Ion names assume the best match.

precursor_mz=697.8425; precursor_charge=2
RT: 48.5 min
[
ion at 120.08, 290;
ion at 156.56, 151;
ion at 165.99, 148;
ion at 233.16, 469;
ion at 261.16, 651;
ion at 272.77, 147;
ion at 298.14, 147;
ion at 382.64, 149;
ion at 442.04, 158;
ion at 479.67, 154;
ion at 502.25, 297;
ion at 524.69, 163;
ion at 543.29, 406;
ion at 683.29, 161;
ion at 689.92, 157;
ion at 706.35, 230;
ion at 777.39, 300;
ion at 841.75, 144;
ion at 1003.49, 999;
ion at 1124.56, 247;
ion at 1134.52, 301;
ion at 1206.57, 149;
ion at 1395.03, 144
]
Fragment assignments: y5 = 543.29 | y6 = 706.35 | y7 = 777.39 | y9 = 1003.49 | y9²⁺ = 502.25 | y10 = 1134.52 | b2 = 261.16 | a2 = 233.16 | PEA internal = 298.14 | imm F = 120.08
Possible sequences:
1. FLMPEAYPSSPR (good)
Mods: none
Calculated mass: 1393.6700 Da
Precursor mass error: +0.3 ppm
Share of listed intensity explained: 66%
Taxon: Homo sapiens

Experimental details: The sample analysed here came from Homo sapiens. Sample conditions: strain: HEK293T; material: cells; extract: in-gel tryptic digest of gel slices. The enzyme used for digestion was trypsin. Precursors were fragmented using HCD; instrument: Orbitrap Fusion.